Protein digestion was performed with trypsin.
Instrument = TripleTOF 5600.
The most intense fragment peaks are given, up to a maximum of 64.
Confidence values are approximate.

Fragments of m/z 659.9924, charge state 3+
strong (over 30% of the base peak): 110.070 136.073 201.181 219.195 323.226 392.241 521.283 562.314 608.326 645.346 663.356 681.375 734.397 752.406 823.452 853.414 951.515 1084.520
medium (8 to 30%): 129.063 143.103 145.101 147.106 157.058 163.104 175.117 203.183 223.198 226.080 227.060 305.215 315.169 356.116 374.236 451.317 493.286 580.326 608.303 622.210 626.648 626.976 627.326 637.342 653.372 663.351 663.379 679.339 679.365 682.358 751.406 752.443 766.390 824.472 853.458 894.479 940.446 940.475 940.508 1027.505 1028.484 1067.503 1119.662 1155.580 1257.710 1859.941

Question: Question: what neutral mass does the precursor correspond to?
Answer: It comes to 1976.955 Da, via (m/z − 1.00728) × 3.

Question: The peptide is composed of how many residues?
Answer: The peptide is 18 residues long.

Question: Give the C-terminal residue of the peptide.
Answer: Arginine (R)

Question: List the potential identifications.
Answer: (+304.21)-STSTAAAGSSSSASFAQR (0.99)

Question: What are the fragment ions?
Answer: y1 175.117, whole tag 305.215, internal TAAA 315.169, b1 392.241, b2 493.286, y4 521.283, b3-H2O 562.314, b3 580.326, y5 608.326, b4-H2O 663.356, y6 679.365, b4 681.375, b5-H2O 734.397, b5 752.406, y7 766.390, b6 823.452, y8 853.414, b7 894.479, y9 940.446, b8 951.515, y11 1084.520

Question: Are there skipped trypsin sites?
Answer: No missed cleavages.

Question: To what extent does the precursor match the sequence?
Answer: Error in ppm: -7.7 (calculated m/z 659.9975).